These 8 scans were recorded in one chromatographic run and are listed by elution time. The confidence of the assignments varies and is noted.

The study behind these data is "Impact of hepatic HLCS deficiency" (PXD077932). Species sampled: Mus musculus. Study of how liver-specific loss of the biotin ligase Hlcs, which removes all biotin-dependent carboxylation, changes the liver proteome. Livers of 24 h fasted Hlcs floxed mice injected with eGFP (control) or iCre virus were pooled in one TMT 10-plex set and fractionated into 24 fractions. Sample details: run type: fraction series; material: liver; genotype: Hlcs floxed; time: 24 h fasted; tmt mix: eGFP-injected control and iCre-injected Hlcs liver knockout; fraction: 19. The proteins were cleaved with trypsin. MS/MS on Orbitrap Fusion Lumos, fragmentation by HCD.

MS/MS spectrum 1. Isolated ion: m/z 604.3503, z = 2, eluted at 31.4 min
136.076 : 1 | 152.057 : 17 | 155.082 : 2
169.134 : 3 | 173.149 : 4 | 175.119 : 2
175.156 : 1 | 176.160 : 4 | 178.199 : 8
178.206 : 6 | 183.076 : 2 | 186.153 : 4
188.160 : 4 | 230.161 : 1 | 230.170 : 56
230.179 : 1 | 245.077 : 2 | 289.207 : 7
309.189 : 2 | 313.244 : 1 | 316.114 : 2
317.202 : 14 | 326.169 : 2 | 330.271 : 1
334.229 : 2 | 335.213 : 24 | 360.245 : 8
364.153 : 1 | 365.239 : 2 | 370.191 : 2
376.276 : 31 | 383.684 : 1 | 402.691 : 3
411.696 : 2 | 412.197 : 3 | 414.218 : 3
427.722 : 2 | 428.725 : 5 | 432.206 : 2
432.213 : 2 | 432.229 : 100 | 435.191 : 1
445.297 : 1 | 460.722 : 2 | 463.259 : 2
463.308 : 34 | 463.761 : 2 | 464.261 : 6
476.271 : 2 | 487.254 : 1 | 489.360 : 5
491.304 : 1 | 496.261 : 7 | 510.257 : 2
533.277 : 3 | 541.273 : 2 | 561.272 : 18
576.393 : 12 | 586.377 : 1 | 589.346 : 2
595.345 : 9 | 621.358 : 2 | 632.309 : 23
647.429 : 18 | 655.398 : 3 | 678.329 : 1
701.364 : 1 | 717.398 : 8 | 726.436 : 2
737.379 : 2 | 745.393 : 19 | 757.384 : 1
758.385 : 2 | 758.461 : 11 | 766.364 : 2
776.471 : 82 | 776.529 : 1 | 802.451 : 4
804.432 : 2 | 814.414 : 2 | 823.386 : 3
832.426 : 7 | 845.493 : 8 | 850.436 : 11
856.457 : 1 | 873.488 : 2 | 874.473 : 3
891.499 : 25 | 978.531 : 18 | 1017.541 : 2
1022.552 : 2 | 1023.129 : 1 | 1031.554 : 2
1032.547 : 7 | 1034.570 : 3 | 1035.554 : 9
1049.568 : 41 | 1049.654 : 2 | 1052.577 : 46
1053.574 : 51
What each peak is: 376.28 is y1, 463.31 is y2, 576.39 is y3, 647.43 is y4, 776.47 is y5, 891.50 is y6, 317.20 is b1, 432.23 is b2, 561.27 is b3, 632.31 is b4, 745.39 is b5, 832.43 is b6, 445.30 is y2-H2O, 758.46 is y5-H2O, 873.49 is y6-H2O, 874.47 is y6-NH3, 414.22 is b2-H2O, 814.41 is b6-H2O, 289.21 is a1, 533.28 is a3, 717.40 is a5, 804.43 is a6, 595.35 is precursor-H2O^2, 245.08 is int(N[Deamidated]E), 316.11 is int(N[Deamidated]EA), 230.17 is cleaved tag
Peptide call: [TMT6plex]-SN[Deamidated]EAISK[TMT6plex], 99%
Molecular formula: C46[13C]8H92N10[15N]2O18 | Calculated monoisotopic mass: 1206.6862 Da | Matched intensity: 56%

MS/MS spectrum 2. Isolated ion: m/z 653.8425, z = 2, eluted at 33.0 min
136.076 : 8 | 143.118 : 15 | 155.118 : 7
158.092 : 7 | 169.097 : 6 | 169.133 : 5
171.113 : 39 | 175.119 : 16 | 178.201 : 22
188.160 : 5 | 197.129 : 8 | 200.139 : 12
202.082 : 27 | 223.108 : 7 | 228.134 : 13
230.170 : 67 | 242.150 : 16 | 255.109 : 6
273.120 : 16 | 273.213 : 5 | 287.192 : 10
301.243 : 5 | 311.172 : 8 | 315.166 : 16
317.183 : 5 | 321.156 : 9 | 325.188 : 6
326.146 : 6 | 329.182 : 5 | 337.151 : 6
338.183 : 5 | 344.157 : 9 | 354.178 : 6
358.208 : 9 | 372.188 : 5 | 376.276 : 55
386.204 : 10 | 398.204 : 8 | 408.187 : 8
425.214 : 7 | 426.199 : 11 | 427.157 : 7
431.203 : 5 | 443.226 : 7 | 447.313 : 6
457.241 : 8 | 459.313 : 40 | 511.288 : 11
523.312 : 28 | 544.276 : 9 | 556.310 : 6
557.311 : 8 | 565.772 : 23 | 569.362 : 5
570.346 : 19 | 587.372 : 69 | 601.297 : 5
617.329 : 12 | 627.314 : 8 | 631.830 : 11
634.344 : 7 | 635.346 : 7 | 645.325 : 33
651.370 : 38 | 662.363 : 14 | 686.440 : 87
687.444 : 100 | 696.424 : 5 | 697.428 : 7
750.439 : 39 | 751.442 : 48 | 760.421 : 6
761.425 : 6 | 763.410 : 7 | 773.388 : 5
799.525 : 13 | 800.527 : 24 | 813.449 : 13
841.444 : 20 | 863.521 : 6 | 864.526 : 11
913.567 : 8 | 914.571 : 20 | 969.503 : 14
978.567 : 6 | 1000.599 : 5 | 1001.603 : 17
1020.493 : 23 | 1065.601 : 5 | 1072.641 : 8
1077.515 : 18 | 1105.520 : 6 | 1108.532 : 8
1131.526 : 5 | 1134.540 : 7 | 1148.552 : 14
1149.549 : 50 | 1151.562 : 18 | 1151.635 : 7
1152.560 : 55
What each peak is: 175.12 is y1, 338.18 is y2, 662.36 is y5, 763.41 is y6, 1020.49 is y8, 287.19 is b1, 544.28 is b3, 645.33 is b4, 841.44 is b6, 969.50 is b7, 158.09 is y1-NH3, 321.16 is y2-NH3, 627.31 is b4-H2O, 617.33 is a4, 813.45 is a6, 136.08 is Y immonium, 230.17 is cleaved tag
Peptide call: [TMT6plex]-GPC[Carbamidomethyl]TPVQYR, 70% / anything else, 30%

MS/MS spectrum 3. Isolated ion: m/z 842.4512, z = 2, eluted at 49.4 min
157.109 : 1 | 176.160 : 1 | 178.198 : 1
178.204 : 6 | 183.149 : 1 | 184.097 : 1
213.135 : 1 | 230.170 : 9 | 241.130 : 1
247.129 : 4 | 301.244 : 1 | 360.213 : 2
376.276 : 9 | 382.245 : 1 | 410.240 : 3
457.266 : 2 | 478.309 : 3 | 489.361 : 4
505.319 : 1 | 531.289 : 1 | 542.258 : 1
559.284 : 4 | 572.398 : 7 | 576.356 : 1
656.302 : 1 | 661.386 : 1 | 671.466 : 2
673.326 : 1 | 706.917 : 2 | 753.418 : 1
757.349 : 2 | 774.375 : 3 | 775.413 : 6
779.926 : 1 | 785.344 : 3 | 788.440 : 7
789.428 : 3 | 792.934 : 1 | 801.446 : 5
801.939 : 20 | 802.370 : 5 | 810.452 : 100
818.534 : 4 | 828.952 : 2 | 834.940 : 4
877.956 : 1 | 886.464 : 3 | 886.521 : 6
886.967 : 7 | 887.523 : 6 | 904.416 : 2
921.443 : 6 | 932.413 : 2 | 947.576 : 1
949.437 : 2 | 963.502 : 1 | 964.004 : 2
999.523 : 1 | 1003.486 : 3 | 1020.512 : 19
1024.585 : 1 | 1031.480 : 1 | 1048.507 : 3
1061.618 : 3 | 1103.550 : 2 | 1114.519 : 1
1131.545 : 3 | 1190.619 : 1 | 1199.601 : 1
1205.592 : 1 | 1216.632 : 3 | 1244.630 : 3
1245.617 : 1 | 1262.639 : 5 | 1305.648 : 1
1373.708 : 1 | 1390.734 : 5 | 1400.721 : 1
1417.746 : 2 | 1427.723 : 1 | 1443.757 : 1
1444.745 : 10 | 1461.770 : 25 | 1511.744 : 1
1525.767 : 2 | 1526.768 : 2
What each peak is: 376.28 is y1, 489.36 is y2, 559.28 is b5, 673.33 is b6, 802.37 is b7, 949.44 is b8, 1048.51 is b9, 572.40 is y3-CH4SO, 671.47 is y4-CH4SO, 818.53 is y5-CH4SO, 947.58 is y6-CH4SO, 1061.62 is y7-CH4SO, 241.13 is b2-NH3, 542.26 is b5-NH3, 656.30 is b6-NH3, 785.34 is b7-NH3, 932.41 is b8-NH3, 1031.48 is b9-NH3, 1131.55 is b10-CH4SO, 1244.63 is b11-CH4SO, 531.29 is a5, 774.38 is a7, 921.44 is a8, 1020.51 is a9, 810.45 is precursor-CH4SO^2, 230.17 is cleaved tag
Peptide call: RTTAENEFVM[Oxidation]LK[TMT6plex], 90%
Molecular formula: C70[13C]4H123N18[15N]O23S | Calculated monoisotopic mass: 1682.8864 Da | Matched intensity: 51%

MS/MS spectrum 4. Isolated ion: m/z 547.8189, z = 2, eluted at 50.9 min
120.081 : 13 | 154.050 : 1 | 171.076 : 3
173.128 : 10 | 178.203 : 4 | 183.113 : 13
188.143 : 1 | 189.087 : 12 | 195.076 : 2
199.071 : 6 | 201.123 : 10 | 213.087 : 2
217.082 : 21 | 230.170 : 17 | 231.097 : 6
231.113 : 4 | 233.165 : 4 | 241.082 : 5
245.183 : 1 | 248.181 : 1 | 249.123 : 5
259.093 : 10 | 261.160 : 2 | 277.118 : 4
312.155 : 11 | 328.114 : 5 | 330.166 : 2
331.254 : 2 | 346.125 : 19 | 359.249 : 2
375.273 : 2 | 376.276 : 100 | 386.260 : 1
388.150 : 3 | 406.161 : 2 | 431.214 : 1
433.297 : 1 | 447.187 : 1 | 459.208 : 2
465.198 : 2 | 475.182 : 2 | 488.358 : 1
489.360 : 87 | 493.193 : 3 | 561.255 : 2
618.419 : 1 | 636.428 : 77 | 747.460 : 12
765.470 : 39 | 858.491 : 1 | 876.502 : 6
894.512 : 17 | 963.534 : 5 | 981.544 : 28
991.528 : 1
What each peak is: 376.28 is y1, 489.36 is y2, 636.43 is y3, 765.47 is y4, 894.51 is y5, 981.54 is y6, 201.12 is b2, 330.17 is b3, 459.21 is b4, 359.25 is y1-NH3, 618.42 is y3-H2O, 747.46 is y4-H2O, 876.50 is y5-H2O, 963.53 is y6-H2O, 183.11 is b2-H2O, 312.16 is b3-H2O, 173.13 is a2, 431.21 is a4, 189.09 is int(SE-CO), 199.07 is int(SE-H2O), 217.08 is int(SE), 231.10 is int(EE-CO), 233.17 is int(FL-CO), 241.08 is int(EE-H2O), 249.12 is int(EF-CO), 259.09 is int(EE), 261.16 is int(FL), 277.12 is int(EF), 328.11 is int(SEE-H2O), 346.13 is int(SEE), 388.15 is int(EEF-H2O), 406.16 is int(EEF), 493.19 is int(SEEF), 120.08 is F immonium, 230.17 is cleaved tag
Peptide call: ISEEFLK[TMT6plex], 99%
Molecular formula: C48[13C]4H84N9[15N]O15 | Calculated monoisotopic mass: 1093.6222 Da | Matched intensity: 94%

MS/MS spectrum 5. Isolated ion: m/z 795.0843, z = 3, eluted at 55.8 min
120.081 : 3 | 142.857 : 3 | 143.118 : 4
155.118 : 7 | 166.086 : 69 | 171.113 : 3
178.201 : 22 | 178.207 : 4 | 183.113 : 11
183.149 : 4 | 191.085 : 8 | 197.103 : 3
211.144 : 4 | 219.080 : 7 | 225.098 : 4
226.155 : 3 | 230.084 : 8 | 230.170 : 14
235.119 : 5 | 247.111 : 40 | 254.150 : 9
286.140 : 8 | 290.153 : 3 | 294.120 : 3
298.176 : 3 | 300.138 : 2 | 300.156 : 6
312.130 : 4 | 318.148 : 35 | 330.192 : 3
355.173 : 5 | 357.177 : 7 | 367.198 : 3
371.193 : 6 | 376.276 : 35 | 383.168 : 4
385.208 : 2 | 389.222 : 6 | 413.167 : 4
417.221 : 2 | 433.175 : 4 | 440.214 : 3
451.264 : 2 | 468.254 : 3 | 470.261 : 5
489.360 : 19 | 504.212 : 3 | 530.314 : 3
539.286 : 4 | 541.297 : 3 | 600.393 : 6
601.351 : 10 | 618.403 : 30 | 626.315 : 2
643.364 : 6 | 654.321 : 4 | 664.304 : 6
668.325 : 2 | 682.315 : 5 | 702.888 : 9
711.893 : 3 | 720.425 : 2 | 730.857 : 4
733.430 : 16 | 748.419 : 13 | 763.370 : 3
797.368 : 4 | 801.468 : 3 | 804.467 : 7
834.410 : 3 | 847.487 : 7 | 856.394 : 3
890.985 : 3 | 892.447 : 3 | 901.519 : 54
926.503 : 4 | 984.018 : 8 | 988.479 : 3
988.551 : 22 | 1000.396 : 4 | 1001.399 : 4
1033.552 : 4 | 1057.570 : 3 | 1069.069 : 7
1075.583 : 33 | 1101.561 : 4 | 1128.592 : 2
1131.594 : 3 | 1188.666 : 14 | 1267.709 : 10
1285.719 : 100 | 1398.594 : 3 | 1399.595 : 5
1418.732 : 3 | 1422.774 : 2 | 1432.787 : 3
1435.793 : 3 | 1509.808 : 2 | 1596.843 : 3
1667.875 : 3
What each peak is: 376.28 is y1, 489.36 is y2, 618.40 is y3, 733.43 is y4, 804.47 is y5, 901.52 is y6, 451.26 is y6^2, 988.55 is y7, 1075.58 is y8, 1188.67 is y9, 1285.72 is y10, 643.36 is y10^2, 1422.77 is y11, 711.89 is y11^2, 1509.81 is y12, 1596.84 is y13, 1667.88 is y14, 890.99 is y15^2, 926.50 is y16^2, 984.02 is y17^2, 1033.55 is y18^2, 1069.07 is y19^2, 247.11 is b2, 318.15 is b3, 417.22 is b4, 600.39 is y3-H2O, 1057.57 is y8-H2O, 1267.71 is y10-H2O, 702.89 is y11-H2O^2, 183.11 is b2-CH4SO, 254.15 is b3-CH4SO, 300.14 is b3-H2O, 539.29 is b6-CH4SO, 1418.73 is b15-CH4SO, 290.15 is a3, 389.22 is a4, 143.12 is int(AV-CO), 171.11 is int(AV), 183.15 is int(PL-CO), 191.09 is int(M[Oxidation]A-CO), 197.10 is int(SH-CO), 211.14 is int(PL), 219.08 is int(M[Oxidation]A), 225.10 is int(SH), 235.12 is int(HP), 286.14 is int(AVD), 294.12 is int(SSH-H2O), 298.18 is int(PLS), 300.16 is int(DAL), 312.13 is int(SSH), 357.18 is int(AVDA), 371.19 is int(DALA), 383.17 is int(ASSH), 385.21 is int(PLSS), 413.17 is int(PADE), 433.18 is int(M[Oxidation]AVD), 230.17 is cleaved tag
Peptide call: VM[Oxidation]AVDALASSHPLSSPADEIK[TMT6plex], 99%
Molecular formula: C100[13C]4H172N25[15N]O35S | Calculated monoisotopic mass: 2382.2304 Da | Matched intensity: 71%

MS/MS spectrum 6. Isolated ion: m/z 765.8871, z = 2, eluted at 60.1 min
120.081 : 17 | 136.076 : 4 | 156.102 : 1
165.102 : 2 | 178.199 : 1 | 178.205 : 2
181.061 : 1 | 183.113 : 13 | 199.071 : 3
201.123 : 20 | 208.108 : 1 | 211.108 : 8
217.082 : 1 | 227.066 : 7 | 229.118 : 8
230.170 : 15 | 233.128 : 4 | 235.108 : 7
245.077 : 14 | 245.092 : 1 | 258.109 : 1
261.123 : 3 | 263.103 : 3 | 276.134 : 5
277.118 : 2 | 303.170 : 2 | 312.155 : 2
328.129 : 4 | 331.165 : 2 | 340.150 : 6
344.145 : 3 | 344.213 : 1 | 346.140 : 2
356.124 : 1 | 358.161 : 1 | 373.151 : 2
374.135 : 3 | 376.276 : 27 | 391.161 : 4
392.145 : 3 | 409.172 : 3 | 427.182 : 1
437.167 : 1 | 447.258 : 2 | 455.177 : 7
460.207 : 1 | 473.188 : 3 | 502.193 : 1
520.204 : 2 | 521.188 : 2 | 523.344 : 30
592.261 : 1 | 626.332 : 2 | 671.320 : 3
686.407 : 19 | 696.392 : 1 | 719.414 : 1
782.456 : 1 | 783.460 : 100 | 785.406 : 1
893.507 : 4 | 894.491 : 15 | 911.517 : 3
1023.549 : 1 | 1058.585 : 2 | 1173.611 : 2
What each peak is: 376.28 is y1, 523.34 is y2, 686.41 is y3, 783.46 is y4, 911.52 is y5, 1058.59 is y6, 1173.61 is y7, 229.12 is b2, 358.16 is b3, 473.19 is b4, 894.49 is y5-NH3, 211.11 is b2-H2O, 340.15 is b3-H2O, 455.18 is b4-H2O, 201.12 is a2, 217.08 is int(ED-CO), 227.07 is int(ED-H2O), 233.13 is int(PY-CO), 235.11 is int(DF-CO), 245.08 is int(ED), 261.12 is int(PY), 263.10 is int(DF), 276.13 is int(FQ), 344.15 is int(VED), 374.14 is int(EDF-H2O), 391.16 is int(DFQ), 392.15 is int(EDF), 520.20 is int(EDFQ), 120.08 is F immonium, 136.08 is Y immonium, 230.17 is cleaved tag
Peptide call: EVEDFQPYFK[TMT6plex], 99%
Molecular formula: C70[13C]4H104N13[15N]O21 | Calculated monoisotopic mass: 1529.7605 Da | Matched intensity: 83%

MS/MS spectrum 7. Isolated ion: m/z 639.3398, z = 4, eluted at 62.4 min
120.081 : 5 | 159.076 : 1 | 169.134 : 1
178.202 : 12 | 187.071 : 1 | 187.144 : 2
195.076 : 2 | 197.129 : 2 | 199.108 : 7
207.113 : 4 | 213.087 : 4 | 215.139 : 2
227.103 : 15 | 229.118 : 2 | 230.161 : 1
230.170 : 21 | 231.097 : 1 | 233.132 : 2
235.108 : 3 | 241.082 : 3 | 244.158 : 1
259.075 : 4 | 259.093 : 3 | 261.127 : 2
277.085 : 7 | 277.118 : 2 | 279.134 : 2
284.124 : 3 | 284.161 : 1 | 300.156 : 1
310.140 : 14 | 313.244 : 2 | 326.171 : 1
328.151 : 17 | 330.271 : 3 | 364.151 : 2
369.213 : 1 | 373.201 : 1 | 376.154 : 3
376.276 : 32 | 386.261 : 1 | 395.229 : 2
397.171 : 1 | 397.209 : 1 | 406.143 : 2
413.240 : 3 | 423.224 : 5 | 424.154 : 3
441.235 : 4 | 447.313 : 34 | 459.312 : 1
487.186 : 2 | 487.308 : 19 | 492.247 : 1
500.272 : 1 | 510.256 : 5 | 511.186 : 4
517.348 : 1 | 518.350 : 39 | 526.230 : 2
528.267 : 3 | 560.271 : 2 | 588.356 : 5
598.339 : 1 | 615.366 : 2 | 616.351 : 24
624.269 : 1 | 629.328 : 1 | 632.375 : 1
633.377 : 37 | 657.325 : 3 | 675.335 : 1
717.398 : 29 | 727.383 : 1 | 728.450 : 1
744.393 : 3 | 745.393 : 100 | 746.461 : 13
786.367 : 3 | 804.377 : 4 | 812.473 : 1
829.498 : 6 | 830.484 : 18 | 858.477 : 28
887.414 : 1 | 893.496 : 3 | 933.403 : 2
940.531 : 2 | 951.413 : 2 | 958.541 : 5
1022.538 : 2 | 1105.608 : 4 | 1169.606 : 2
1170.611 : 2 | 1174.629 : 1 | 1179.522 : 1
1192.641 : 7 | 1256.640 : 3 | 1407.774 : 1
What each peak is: 376.28 is y1, 447.31 is y2, 518.35 is y3, 633.38 is y4, 746.46 is y5, 893.50 is y6, 1022.54 is y7, 1169.61 is y8, 1256.64 is y9, 487.31 is b2, 244.16 is b2^2, 616.35 is b3, 745.39 is b4, 373.20 is b4^2, 858.48 is b5, 615.37 is y4-H2O, 728.45 is y5-H2O, 829.50 is y6-CH4SO, 958.54 is y7-CH4SO, 1105.61 is y8-CH4SO, 1192.64 is y9-CH4SO, 598.34 is b3-H2O, 727.38 is b4-H2O, 330.27 is a1, 459.31 is a2, 588.36 is a3, 717.40 is a4, 830.48 is a5, 159.08 is int(DA-CO), 187.07 is int(DA), 187.14 is int(TI-CO), 197.13 is int(TI-H2O), 199.11 is int(PE-CO), 207.11 is int(SF-CO), 213.09 is int(ET-H2O), 215.14 is int(TI), 227.10 is int(PE), 229.12 is int(LD), 231.10 is int(ET), 233.13 is int(M[Oxidation]L-CO), 235.11 is int(SF), 241.08 is int(EE-H2O), 259.08 is int(EM[Oxidation]-H2O), 259.09 is int(EE), 261.13 is int(M[Oxidation]L), 277.09 is int(EM[Oxidation]), 277.12 is int(FE), 300.16 is int(LDA), 310.14 is int(PET-H2O), 328.15 is int(PET), 364.15 is int(SFE), 376.15 is int(M[Oxidation]LD), 406.14 is int(FEM[Oxidation]-H2O), 424.15 is int(FEM[Oxidation]), 441.24 is int(IPET), 511.19 is int(SFEM[Oxidation]), 528.27 is int(PETIS), 675.34 is int(PETISF), 120.08 is F immonium, 230.17 is cleaved tag, 1170.61 is y8 M+1
Peptide call: K[TMT6plex]EEEIPETISFEM[Oxidation]LDAAK[TMT6plex], 99%
Molecular formula: C107[13C]8H186N22[15N]2O38S | Calculated monoisotopic mass: 2553.3290 Da | Matched intensity: 87%

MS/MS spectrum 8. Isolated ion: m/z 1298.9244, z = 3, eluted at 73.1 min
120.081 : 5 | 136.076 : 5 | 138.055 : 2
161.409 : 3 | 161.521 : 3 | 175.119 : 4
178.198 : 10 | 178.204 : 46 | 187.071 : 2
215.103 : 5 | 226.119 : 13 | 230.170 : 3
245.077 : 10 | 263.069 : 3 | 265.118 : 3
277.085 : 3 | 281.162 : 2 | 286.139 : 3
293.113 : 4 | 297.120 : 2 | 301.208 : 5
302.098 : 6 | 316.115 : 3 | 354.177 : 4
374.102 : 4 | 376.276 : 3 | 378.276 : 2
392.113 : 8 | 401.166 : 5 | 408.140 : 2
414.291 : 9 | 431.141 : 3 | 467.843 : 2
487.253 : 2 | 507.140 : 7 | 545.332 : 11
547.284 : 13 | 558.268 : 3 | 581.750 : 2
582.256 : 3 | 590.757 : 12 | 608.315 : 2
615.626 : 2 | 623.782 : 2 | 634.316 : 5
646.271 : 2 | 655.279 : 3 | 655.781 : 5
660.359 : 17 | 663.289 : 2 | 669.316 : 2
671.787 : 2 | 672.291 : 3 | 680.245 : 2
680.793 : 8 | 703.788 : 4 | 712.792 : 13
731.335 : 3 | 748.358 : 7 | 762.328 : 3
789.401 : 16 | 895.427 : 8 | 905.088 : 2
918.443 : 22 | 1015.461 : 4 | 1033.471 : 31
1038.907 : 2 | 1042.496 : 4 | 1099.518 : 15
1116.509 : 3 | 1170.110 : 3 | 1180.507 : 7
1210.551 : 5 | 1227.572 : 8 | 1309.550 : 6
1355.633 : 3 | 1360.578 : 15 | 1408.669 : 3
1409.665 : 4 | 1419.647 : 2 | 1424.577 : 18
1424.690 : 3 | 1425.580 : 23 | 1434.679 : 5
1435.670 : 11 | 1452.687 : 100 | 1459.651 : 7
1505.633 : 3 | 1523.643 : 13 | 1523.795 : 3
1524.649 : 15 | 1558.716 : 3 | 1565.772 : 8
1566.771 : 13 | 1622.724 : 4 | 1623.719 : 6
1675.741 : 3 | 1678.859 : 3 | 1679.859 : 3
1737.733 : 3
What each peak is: 175.12 is y1, 547.28 is y5, 634.32 is y6, 748.36 is y7, 895.43 is y8, 1042.50 is y9, 1099.52 is y10, 1227.57 is y11, 1355.63 is y12, 1452.69 is y13, 1565.77 is y14, 1678.86 is y15, 301.21 is b1, 414.29 is b2, 545.33 is b3, 660.36 is b4, 789.40 is b5, 918.44 is b6, 1033.47 is b7, 1180.51 is b8, 1309.55 is b9, 1424.58 is b10, 1523.64 is b11, 1622.72 is b12, 1737.73 is b13, 731.34 is y7-NH3, 1210.55 is y11-NH3, 669.32 is y12-H2O^2, 1434.68 is y13-H2O, 1435.67 is y13-NH3, 1015.46 is b7-H2O, 1116.51 is b8-CH4SO, 1360.58 is b10-CH4SO, 1459.65 is b11-CH4SO, 1505.63 is b11-H2O, 1558.72 is b12-CH4SO, 187.07 is int(DA), 215.10 is int(DV), 226.12 is int(PQ), 245.08 is int(DE), 263.07 is int(DM[Oxidation]), 265.12 is int(EY-CO), 277.09 is int(M[Oxidation]E), 286.14 is int(VDA), 293.11 is int(EY), 302.10 is int(DAD), 316.12 is int(ADE), 354.18 is int(PQQ), 374.10 is int(EDM[Oxidation]-H2O), 392.11 is int(EDM[Oxidation]), 401.17 is int(VDAD), 408.14 is int(DEY), 431.14 is int(DADE), 507.14 is int(DM[Oxidation]ED), 558.27 is int(PQQGF), 120.08 is F immonium, 136.08 is Y immonium, 230.17 is cleaved tag, 1425.58 is b10 M+1, 1524.65 is b11 M+1, 1566.77 is y14 M+1, 1623.72 is b12 M+1, 1679.86 is y15 M+1
Peptide call: [TMT6plex]-ALMDEEDM[Oxidation]EDVVDADEYLIPQQGFFNSPSTSR with an M+1 precursor, 99%
Molecular formula: C164[13C]4H254N39[15N]O62S2 | Calculated monoisotopic mass: 3892.7498 Da | Matched intensity: 76%